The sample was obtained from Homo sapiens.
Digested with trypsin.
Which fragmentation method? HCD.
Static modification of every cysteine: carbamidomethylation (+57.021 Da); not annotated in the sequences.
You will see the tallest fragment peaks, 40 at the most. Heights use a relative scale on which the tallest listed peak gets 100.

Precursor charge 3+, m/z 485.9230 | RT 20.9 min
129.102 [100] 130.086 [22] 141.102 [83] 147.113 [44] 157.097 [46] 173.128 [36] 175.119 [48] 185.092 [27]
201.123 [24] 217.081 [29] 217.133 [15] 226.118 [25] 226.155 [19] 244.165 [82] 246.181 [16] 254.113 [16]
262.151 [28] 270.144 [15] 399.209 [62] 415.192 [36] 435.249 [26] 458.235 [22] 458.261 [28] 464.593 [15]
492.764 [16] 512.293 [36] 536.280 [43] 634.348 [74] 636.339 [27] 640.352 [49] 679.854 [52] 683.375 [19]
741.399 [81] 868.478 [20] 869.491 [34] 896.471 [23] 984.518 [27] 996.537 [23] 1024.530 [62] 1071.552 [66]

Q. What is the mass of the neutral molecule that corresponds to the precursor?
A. From (m/z − 1.00728) × 3 we get 1454.747 Da.

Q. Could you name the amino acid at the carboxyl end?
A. Arginine [R].

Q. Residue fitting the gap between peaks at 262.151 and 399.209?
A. The gap amounts to 137.058; the matching residue is histidine (H) at residue mass 137.059.

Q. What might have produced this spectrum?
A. PSSLSDKTQLHSR, probability 99%

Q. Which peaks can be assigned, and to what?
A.
m/z 175.119: y1+
m/z 262.151: y2+
m/z 399.209: y3+
m/z 512.293: y4+
m/z 640.352: y5+
m/z 741.399: y6+
m/z 869.491: y7+
m/z 435.249: y7++
m/z 984.518: y8+
m/z 492.764: y8++
m/z 1071.552: y9+
m/z 536.280: y9++
m/z 636.339: y11++
m/z 679.854: y12++
m/z 185.092: b2+
m/z 254.113: b3-H2O+
m/z 157.097: a2+
m/z 173.128: internal-SL-CO
m/z 201.123: internal-SL

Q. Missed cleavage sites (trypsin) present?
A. Missed sites: 1, after K7.

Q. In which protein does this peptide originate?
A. Fermitin family homolog 3 (FERMT3, Q86UX7), residues 216 to 228.